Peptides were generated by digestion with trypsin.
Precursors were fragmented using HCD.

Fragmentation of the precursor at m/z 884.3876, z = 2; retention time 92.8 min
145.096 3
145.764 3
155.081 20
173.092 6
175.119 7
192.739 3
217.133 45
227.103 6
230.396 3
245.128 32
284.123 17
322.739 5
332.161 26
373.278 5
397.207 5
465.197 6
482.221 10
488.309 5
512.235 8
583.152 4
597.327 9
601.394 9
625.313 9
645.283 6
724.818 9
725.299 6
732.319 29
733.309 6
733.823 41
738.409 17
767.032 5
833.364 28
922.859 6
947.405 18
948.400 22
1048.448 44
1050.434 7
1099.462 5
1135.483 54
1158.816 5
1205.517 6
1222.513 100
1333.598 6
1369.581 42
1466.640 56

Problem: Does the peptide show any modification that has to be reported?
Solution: Yes. Mods: carbamidomethylation on C13.

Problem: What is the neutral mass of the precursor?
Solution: 1766.761 Da, from (m/z − 1.00728) × 2.

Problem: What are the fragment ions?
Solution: y1 at 175.119; y3 at 482.221; y4 at 645.283; y5 at 732.319; y6 at 833.364; y7 at 947.405; y8 at 1048.448; y9 at 1135.483; y10 at 1222.513; y11 at 1369.581; y12 at 1466.640; y12 2+ at 733.823; b2 at 173.092; y3-NH3 at 465.197; y12-H2O 2+ at 724.818; b2-H2O at 155.081; b3-H2O at 284.123; a2 at 145.096; internal-PF-CO at 217.133; internal-EP at 227.103; internal-PF at 245.128; internal-PFS at 332.161

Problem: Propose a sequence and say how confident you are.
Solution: ATEPFSSTNTSYC(cam)FR (prob. 0.99)